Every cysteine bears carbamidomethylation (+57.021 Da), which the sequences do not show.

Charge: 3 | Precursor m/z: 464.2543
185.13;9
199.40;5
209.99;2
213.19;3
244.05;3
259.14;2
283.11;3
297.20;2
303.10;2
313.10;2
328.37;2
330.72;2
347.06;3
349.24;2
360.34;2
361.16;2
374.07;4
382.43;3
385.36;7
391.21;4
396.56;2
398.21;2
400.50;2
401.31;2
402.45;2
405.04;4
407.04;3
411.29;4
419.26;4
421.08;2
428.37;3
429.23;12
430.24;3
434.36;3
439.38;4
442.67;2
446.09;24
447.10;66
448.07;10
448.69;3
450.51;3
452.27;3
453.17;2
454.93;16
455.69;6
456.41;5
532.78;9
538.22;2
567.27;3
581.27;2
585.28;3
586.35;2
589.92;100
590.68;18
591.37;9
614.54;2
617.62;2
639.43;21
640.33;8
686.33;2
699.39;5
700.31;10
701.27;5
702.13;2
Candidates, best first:
1. IVDWLAENFKR | firm
Modified residues: none | Elemental formula: C65H99N17O17 | Theoretical neutral mass: 1389.7405 Da | Precursor error: +0.4 ppm | Intensity explained: 31% | Neutral mass: 1389.741 Da | Residues the ladder does not order: W4-R11
Matched peaks:
532.78 y8^2
589.92 y9^2
639.43 y10^2
213.19 b2
185.13 a2

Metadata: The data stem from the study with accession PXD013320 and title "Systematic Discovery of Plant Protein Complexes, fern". The sample was obtained from Ceratopteris richardii. Recorded for this sample: run type: fraction series; material: frond extract; extract: native extract, size exclusion chromatography. The proteins underwent trypsin digestion. For these measurements the instrument was Orbitrap Fusion. Fragment masses are of low resolution, good to about 0.5 m/z.